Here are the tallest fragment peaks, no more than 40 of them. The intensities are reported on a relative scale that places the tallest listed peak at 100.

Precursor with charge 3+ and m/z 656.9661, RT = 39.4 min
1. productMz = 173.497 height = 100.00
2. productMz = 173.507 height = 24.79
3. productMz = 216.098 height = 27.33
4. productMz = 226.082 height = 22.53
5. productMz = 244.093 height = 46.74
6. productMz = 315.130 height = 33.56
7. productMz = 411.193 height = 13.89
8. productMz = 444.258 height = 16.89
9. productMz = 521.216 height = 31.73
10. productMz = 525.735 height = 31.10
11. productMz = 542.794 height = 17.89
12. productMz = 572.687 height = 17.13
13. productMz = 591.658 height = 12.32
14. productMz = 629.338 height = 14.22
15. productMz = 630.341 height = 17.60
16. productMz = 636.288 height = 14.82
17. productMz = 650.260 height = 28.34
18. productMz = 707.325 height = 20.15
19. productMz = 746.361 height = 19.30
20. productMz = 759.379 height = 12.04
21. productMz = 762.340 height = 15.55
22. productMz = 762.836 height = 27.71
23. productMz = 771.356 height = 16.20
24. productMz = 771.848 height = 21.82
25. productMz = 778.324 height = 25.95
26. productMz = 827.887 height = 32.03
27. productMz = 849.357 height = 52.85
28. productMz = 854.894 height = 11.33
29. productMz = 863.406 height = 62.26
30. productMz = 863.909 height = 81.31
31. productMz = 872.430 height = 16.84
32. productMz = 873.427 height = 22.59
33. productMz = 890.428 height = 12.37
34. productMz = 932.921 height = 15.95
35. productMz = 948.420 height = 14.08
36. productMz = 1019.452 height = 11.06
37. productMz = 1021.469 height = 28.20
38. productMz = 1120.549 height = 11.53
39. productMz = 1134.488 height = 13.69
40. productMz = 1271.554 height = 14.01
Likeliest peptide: NEAIQAAHDAVAQEGQC[Carboxymethyl]R
Confidence: confident
Modified residues: carboxymethylation on C17
Monoisotopic mass: 1967.8756 Da
Explained intensity: 62%
Bonds covered: 12 of 17
Order not shown by the fragments: N1-E2, G15-R18
Matched peaks: 521.216 is y4, 650.260 is y5, 778.324 is y6, 849.357 is y7, 948.420 is y8, 1019.452 is y9, 1134.488 is y10, 1271.554 is y11, 707.325 is y13²⁺, 771.356 is y14²⁺, 827.887 is y15²⁺, 863.406 is y16²⁺, 244.093 is b2, 315.130 is b3, 1021.469 is b10, 1120.549 is b11, 762.340 is y14-H2O²⁺, 762.836 is y14-NH3²⁺, 854.894 is y16-NH3²⁺, 226.082 is b2-H2O, 411.193 is b4-NH3, 216.098 is a2, 863.909 is y16²⁺ 13C

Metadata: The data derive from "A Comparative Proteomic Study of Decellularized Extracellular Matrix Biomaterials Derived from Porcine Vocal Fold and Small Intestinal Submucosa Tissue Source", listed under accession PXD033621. The sample was taken from Sus scrofa. Recorded for this sample: material: vocal fold; treatment: native (not decellularized). Proteins were digested with trypsin. Spectra were acquired on Orbitrap Fusion.